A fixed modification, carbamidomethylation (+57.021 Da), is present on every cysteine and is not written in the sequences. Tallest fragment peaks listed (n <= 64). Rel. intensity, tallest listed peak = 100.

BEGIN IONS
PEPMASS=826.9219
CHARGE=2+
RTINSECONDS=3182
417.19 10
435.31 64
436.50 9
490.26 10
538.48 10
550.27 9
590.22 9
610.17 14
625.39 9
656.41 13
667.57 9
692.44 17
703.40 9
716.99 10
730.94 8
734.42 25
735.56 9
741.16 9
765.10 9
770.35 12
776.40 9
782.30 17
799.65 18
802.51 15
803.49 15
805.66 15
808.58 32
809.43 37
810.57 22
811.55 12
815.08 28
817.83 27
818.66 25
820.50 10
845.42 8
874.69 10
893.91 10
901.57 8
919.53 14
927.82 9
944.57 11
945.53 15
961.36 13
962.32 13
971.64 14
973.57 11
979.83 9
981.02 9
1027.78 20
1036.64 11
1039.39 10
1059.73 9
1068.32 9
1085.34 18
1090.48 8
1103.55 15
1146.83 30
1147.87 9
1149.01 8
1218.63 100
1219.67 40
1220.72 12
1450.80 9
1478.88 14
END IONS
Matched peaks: {"435.31": "y3", "550.27": "y4", "734.42": "y6", "1090.48": "y9", "1219.67": "y10", "716.99": "y12++", "919.53": "b8", "1103.55": "b10", "1218.63": "b11", "1478.88": "b13", "417.19": "b4-NH3", "1450.80": "a13", "817.83": "precursor-H2O++", "436.50": "y3 M+1", "735.56": "y6 M+1", "1220.72": "y10 M+1"}
Peptide: YGGRENLEAIDFLR
Match confidence: almost certain, 99%
Modified residues: none | Formula: C73H113N21O23 | Share of listed intensity explained: 36% | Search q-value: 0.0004 | Measured neutral mass: 1651.829 Da | Residues whose order the peaks leave open: Y1-G2, G3-R4, N6-E8, A9-I10, F12-L13

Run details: The sample was prepared from Cutibacterium granulosum DSM 20700. Proteins were subjected to digestion with trypsin. MS/MS on Orbitrap Fusion Lumos, fragmentation by CID. MS2 resolution: low (0.5 m/z tolerance).